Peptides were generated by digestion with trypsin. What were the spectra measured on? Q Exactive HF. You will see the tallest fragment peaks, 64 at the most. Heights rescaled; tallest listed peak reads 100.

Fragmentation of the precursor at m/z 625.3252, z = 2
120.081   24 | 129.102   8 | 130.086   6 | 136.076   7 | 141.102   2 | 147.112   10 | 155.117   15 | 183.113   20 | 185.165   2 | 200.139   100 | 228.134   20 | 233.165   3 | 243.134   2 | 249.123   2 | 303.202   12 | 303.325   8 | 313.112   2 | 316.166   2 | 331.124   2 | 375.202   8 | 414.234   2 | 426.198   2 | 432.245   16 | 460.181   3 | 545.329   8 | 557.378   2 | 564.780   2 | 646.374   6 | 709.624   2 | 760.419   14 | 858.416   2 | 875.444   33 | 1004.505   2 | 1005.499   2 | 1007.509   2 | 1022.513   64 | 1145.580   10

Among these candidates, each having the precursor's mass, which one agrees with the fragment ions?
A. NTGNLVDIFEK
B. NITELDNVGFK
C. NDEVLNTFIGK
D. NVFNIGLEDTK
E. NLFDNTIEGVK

E, which is NLFDNTIEGVK.

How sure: 99%
Peaks accounted for:
- immonium F, 120.081
- y1-H2O+, 129.102
- y1-NH3+, 130.086
- y1+, 147.112
- a2+, 200.139
- b2+, 228.134
- internal-IE, 243.134
- y3+, 303.202
- internal-DNT-H2O, 313.112
- internal-DNT, 331.124
- b3+, 375.202
- y4-H2O+, 414.234
- y4+, 432.245
- y5+, 545.329
- y6+, 646.374
- y7+, 760.419
- y8-NH3+, 858.416
- y8+, 875.444
- y9-H2O+, 1004.505
- y9+, 1022.513